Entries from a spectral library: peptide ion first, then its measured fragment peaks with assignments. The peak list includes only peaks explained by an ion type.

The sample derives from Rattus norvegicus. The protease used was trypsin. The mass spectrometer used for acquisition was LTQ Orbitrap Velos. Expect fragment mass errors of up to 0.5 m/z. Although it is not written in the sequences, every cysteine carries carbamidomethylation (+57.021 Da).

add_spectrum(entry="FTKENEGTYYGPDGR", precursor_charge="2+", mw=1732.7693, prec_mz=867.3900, ms2=[(444.20,10,"y4"),(483.29,8,"y5-H2O"),(501.20,31,"y5"),(506.29,15,"b4"),(603.20,6,"b5-NH3"),(620.45,15,"b5"),(664.27,15,"y6"),(665.22,8,"y6 13C"),(731.47,5,"b6-H2O"),(732.36,7,"b6-NH3"),(743.47,100,"y13²⁺"),(749.39,21,"b6"),(750.27,7,"b6 13C"),(793.92,27,"y14²⁺"),(827.53,13,"y7"),(828.45,8,"y7 13C"),(889.37,14,"b8-H2O"),(967.46,6,"y9-H2O"),(985.49,43,"y9"),(1114.55,18,"y10"),(1115.54,6,"y10 13C"),(1216.56,6,"b10-NH3"),(1228.46,20,"y11"),(1229.47,17,"y11 13C"),(1233.49,12,"b10"),(1272.46,9,"b11-H2O"),(1339.52,8,"y12-H2O"),(1357.51,15,"y12"),(1468.62,5,"y13-NH3"),(1485.60,13,"y13 or b13-NH3"),(1502.59,50,"b13"),(1503.65,6,"b13 13C")])
Posterior probability: 99%

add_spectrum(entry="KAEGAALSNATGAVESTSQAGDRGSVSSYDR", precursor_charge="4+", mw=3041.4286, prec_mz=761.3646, ms2=[(329.24,8,"b3"),(507.89,6,"b11²⁺"),(536.32,5,"b12²⁺"),(627.37,24,"y5"),(628.55,6,"y5 13C"),(635.33,17,"y12²⁺"),(686.11,18,"b15²⁺"),(710.78,10,"y21³⁺"),(725.23,25,"b23³⁺"),(743.24,36,"y14²⁺"),(800.46,100,"b26-H2O³⁺ or b26-NH3³⁺"),(823.49,14,"b18²⁺"),(837.01,16,"y16²⁺"),(887.73,28,"b19²⁺"),(923.19,5,"b20²⁺"),(951.70,23,"b21²⁺"),(1014.98,8,"y20²⁺"),(1065.41,20,"y21²⁺"),(1087.03,14,"b23²⁺"),(1243.30,30,"b27-H2O²⁺")])
Posterior probability: 99%

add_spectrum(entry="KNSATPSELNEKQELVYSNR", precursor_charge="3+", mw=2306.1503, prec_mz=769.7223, ms2=[(484.42,14,"b5-H2O"),(539.59,11,"y4"),(586.32,13,"b11²⁺"),(633.38,7,"y10²⁺"),(727.33,16,"y19³⁺"),(747.01,48,"y12²⁺"),(751.53,40,"y6"),(752.41,10,"y6 13C"),(797.50,14,"b8-H2O"),(854.94,15,"y14²⁺"),(880.72,28,"y7"),(881.57,12,"y7 13C"),(885.19,50,"b16²⁺"),(903.47,75,"y15²⁺"),(928.62,11,"b9"),(954.05,10,"y16²⁺"),(966.63,36,"b17²⁺"),(989.60,44,"y17²⁺"),(1008.65,44,"y8"),(1009.57,15,"y8 13C"),(1090.23,100,"y19²⁺"),(1136.59,15,"y9"),(1171.68,10,"b11"),(1299.90,9,"b12")])
Posterior probability: 99%

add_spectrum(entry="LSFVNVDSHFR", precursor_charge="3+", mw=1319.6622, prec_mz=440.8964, ms2=[(173.10,3,"a2"),(201.10,10,"b2"),(330.16,2,"b3-H2O"),(459.29,2,"y3"),(487.38,3,"y8²⁺"),(561.17,100,"b5 or y9²⁺"),(661.43,5,"y5")])
Posterior probability: 98%